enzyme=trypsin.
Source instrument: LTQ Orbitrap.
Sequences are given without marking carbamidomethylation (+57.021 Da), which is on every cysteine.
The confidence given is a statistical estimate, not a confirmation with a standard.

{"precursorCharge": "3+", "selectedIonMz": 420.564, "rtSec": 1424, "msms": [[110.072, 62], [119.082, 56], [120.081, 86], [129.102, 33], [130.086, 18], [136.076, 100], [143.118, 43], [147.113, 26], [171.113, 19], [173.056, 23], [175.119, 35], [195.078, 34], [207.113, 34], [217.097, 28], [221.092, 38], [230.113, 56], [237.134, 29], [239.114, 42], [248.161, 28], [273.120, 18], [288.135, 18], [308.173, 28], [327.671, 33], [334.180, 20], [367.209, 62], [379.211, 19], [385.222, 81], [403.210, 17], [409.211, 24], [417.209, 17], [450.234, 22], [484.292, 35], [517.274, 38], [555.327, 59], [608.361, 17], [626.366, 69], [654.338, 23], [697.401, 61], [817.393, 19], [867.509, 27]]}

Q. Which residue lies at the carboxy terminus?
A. Lysine, symbol K.

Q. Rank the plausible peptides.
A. TQYGLAAAVHTK (confidence 0.99)

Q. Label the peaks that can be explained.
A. 147.113: y1; 248.161: y2; 385.222: y3; 484.292: y4; 555.327: y5; 626.366: y6; 697.401: y7; 867.509: y9; 230.113: b2; 129.102: y1-H2O; 130.086: y1-NH3; 367.209: y3-H2O; 608.361: y6-H2O; 143.118: int. GL-CO; 171.113: int. GL; 221.092: int. YG; 237.134: int. VH; 239.114: int. HT; 308.173: int. AVH; 334.180: int. YGL; 379.211: int. AAVH; 110.072: immonium H; 136.076: immonium Y

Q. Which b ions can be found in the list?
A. b2.